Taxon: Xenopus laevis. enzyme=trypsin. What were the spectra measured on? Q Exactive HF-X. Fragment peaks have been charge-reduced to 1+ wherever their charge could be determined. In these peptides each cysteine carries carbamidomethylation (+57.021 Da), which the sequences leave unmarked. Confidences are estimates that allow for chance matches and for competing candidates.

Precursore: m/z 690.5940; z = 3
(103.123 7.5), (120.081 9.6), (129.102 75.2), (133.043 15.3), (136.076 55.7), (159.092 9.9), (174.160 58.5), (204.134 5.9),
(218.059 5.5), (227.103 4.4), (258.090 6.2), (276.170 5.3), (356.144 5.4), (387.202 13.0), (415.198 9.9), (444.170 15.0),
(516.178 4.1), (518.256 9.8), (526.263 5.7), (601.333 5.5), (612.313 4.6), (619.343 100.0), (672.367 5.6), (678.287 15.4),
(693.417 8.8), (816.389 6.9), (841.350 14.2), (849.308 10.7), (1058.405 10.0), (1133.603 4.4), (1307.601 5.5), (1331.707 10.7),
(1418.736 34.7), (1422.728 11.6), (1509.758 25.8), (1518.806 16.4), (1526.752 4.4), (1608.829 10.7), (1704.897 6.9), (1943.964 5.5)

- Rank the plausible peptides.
  CPEEFEGYGCYCGQEGK
Reliability: 99%
Other contenders: none found

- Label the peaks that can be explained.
  imm. F = 120.081 | y1-H2O = 129.102 | a1 = 133.043 | imm. Y = 136.076 | y2 = 204.134 | b2 = 258.090 | int(PEE) = 356.144 | b4 = 516.178 | y5 = 518.256 | y6 = 678.287 | y7 = 841.350 | b7 = 849.308 | y9 = 1058.405